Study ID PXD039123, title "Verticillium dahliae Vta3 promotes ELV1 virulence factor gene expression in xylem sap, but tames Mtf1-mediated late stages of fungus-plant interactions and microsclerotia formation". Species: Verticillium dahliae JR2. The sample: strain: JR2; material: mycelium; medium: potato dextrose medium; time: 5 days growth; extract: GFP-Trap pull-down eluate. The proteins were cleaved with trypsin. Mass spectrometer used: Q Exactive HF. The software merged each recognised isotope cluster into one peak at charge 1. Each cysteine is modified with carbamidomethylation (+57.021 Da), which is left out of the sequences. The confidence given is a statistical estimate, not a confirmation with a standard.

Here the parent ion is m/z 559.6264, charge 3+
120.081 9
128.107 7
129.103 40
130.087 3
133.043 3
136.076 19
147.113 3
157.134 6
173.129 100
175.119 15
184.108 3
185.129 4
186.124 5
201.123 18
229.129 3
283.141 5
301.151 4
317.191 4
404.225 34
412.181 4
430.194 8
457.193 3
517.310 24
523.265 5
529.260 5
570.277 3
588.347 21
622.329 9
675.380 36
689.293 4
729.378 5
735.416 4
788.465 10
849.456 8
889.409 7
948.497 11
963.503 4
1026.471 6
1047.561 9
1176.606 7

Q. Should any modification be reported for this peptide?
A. No reportable modification.

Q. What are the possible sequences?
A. SIDGKEVCLSAISAAR (confident)

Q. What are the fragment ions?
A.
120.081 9 unknown
128.107 7 unknown
129.103 40 unknown
130.087 3 unknown
133.043 3 Imm-C(cam)
136.076 19 unknown
147.113 3 unknown
157.134 6 int AI-CO
173.129 100 a2
175.119 15 y1
184.108 3 unknown
185.129 4 int AI
186.124 5 int GK
201.123 18 b2
229.129 3 y2-NH3
283.141 5 unknown
301.151 4 int DGK
317.191 4 y3
404.225 34 y4
412.181 4 unknown
430.194 8 int DGKE
457.193 3 unknown
517.310 24 y5
523.265 5 unknown
529.260 5 unknown
570.277 3 unknown
588.347 21 y6
622.329 9 unknown
675.380 36 y7
689.293 4 unknown
729.378 5 b7
735.416 4 unknown
788.465 10 y8
849.456 8 unknown
889.409 7 b8
948.497 11 y9
963.503 4 unknown
1026.471 6 unknown
1047.561 9 y10
1176.606 7 y11

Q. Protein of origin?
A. Aminopeptidase (BJF96_g538, A0AA44WRC2), residues 736 to 751; it is shared, with other genes numbering 1.